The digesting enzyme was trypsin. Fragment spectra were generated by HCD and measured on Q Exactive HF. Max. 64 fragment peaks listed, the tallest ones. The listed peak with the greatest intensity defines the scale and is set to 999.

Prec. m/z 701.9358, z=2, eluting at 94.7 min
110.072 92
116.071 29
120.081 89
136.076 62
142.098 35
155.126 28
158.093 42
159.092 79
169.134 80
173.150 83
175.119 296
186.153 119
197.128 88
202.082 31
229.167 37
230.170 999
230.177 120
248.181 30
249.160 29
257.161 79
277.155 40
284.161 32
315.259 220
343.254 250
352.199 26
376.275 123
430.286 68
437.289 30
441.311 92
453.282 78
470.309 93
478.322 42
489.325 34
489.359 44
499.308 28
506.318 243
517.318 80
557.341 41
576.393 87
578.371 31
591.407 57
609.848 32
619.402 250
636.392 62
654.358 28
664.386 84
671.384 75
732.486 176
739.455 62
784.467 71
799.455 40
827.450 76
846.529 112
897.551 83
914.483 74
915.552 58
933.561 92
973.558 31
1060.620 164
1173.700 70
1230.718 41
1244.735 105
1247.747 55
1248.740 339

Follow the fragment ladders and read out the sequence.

From precursor m/z 701.9358 and charge 2+, the neutral mass comes to 1401.857 Da.

y series (read from the C-terminus; start 19.018, water plus a proton):
y1 175.119: +156.101 = R
y 470.309: +295.190 = residues left unassigned
y 557.341: +87.032 = S
y 671.384: +114.043 = N
y 784.467: +113.083 = L/I
y 897.551: +113.084 = L/I
y 1060.620: +163.069 = Y
Mass difference, last y ion to MH+: 342.24 = L/I with the terminal +229.16

Reading from the N-terminal end, the b series starts at a proton (1.007):
b1 343.254: +342.247 = L/I with the terminal +229.16
b2 506.318: +163.064 = Y
b3 619.402: +113.084 = L/I
b4 732.486: +113.084 = L/I
b5 846.529: +114.043 = N
b6 933.561: +87.032 = S

That gives [+229.1629]-LYLLNS(295.190 Da)R; these steps do not settle the rest. Leu and Ile weigh the same, so both are written L.

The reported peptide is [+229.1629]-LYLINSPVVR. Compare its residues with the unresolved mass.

The gap of 295.190 is PVV, calculated 295.190.
Whole peptide: calculated 1401.855 Da, measured 1401.857.

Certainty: 0.99
Peak assignments: immonium Y (136.076), y1-NH3 (158.093), PV-CO internal (169.134), y1 (175.119), PV internal (197.128), NS internal (202.082), tag ion (230.170), YL-CO internal (249.160), y2-NH3 (257.161), YL internal (277.155), SPV internal (284.161), a1 (315.259), b1 (343.254), y4-NH3 (453.282), y4 (470.309), a2 (478.322), b2 (506.318), y5 (557.341), a3 (591.407), b3 (619.402), y6-NH3 (654.358), y6 (671.384), b4 (732.486), y7 (784.467), b5 (846.529), y8 (897.551), b6-H2O (915.552), b6 (933.561), y9 (1060.620)